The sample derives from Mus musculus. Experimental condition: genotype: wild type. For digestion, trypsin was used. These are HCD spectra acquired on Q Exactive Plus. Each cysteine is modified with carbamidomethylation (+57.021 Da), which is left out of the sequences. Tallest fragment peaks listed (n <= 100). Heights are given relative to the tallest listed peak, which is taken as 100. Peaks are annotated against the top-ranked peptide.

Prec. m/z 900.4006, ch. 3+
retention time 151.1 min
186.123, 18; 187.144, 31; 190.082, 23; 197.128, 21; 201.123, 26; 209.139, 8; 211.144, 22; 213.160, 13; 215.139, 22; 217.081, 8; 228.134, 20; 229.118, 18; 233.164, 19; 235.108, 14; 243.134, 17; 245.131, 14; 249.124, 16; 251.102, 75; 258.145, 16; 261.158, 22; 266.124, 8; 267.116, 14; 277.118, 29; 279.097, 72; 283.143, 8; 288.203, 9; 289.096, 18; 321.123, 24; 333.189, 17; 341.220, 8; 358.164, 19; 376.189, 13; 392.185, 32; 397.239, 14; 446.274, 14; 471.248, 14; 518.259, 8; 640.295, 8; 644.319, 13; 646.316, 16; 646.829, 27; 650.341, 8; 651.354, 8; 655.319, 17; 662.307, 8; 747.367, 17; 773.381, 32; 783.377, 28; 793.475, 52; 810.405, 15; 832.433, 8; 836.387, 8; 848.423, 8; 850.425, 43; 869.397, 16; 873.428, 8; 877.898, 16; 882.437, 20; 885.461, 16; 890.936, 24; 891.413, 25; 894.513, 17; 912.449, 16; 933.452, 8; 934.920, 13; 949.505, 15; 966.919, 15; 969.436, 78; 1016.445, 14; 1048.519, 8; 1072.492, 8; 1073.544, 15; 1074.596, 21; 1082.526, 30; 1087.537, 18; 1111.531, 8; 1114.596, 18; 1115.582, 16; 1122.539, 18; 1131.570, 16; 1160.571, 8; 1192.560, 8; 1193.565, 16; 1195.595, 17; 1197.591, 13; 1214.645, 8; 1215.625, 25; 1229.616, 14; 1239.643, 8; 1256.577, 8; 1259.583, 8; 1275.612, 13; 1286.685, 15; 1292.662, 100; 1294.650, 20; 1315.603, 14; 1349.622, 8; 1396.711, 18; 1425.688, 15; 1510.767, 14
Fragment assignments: 251.10 is a2 | 279.10 is b2 | 376.19 is int(FEV) | 392.19 is b3 | 518.26 is y4 | 646.32 is y5 | 646.83 is y11++ | 747.37 is y13-NH3++ | 783.38 is y6 | 934.92 is y16-CH4SO++ | 966.92 is y16++ | 969.44 is y8 | 1016.45 is y17++ | 1082.53 is y9 | 1195.60 is y10 | 1275.61 is y11-NH3 | 1292.66 is y11
Peptide: DYIFEVM[Oxidation]DCSMPLIGEHQVEDR
Assignment confidence: 60%
Other contenders: DYIFEVMDCSM[Oxidation]PLIGEHQVEDR (prob. 40%)
Localization is not certain.
From protein: Synapsin-2 (Syn2, Q64332)
Taxon: Mus musculus
Observed mass: 2698.180 Da